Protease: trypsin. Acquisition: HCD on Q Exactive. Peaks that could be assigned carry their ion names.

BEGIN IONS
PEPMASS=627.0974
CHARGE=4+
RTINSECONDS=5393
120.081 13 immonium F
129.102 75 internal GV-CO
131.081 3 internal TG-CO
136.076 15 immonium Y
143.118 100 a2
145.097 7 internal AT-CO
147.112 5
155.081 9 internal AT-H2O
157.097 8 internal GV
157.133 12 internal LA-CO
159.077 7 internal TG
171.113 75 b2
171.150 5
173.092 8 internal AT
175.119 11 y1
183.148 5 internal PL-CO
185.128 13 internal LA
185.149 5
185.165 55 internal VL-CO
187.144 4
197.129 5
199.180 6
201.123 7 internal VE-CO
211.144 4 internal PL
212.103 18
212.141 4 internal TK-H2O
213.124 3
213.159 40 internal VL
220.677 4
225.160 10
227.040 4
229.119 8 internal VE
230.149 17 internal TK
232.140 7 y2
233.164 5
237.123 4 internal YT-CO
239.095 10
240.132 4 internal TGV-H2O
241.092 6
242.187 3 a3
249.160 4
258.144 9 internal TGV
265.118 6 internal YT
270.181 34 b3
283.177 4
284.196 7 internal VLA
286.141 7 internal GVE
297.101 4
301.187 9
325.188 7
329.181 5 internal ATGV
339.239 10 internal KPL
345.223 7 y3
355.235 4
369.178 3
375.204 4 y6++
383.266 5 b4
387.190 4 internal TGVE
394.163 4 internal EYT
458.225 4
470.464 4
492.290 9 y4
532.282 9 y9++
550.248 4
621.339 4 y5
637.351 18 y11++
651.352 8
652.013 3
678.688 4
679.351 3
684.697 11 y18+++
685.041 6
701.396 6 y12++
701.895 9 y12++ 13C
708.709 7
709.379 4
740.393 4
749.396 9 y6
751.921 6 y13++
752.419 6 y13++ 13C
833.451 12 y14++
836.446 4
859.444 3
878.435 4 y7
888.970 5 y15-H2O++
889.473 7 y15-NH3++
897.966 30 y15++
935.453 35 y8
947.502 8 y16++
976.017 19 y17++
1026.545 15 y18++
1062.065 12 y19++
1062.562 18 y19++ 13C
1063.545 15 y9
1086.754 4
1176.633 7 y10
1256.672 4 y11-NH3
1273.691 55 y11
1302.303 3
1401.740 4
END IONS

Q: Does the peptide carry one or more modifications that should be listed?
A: The answer is no.

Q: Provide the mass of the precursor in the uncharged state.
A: Neutral mass = 4 × (m/z − 1.00728) = 2504.360 Da.

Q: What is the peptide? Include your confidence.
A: AVVLATGVEYTKPLKGEQEFLGR 99%

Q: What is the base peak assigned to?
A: m/z 143.118 is identified as a2, representing the first 2 residues (AV), charge 1+, minus CO.

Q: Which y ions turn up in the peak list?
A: y1, y2, y3, y4, y5, y6, y7, y8, y9, y10, y11, y12, y13, y14, y15, y16, y17, y18 and y19.

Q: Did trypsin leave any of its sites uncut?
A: The chain stayed uncut after K15, which makes 1.